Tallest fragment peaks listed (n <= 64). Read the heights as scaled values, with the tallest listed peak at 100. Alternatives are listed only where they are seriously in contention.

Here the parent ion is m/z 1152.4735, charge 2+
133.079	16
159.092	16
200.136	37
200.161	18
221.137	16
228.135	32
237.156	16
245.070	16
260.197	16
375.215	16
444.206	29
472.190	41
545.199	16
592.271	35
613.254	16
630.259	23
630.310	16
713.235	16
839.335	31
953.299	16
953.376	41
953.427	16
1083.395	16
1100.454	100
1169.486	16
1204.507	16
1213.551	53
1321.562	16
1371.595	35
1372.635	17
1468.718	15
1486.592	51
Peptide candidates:
* NIDEWC(cam)DGTIFNSC(cam)C(cam)GDLK | 0.90
Modified residues: carbamidomethylation on C6, carbamidomethylation on C14 and carbamidomethylation on C15
Precursor mass error: +1.4 ppm
Explained intensity: 50%
Backbone bonds with an ion: 8 of 18
Source protein: UPF0506 domain-containing protein (X801_01433, A0A1S8X7L2)
Organism: Opisthorchis viverrini
Residues the ladder does not order: N1-I2, D3-D7, G8-T9, S13-C14, C15-D17, L18-K19
Peaks accounted for: 1100.45 is y9; 1213.55 is y10; 953.38 is y8; 200.14 is a2; 1371.60 is y12; 592.27 is y5; 228.14 is b2; 839.34 is y7; 159.09 is Imm-W; 260.20 is y2; 1204.51 is b10

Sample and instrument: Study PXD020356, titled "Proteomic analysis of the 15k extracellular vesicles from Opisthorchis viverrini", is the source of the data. Sample source (organism): Opisthorchis viverrini. Conditions of this sample: material: extracellular vesicles pelleting at 15,000 g (microvesicles); extract: EV cargo (luminal) proteins. Protease: trypsin. Analysis was carried out on TripleTOF 6600.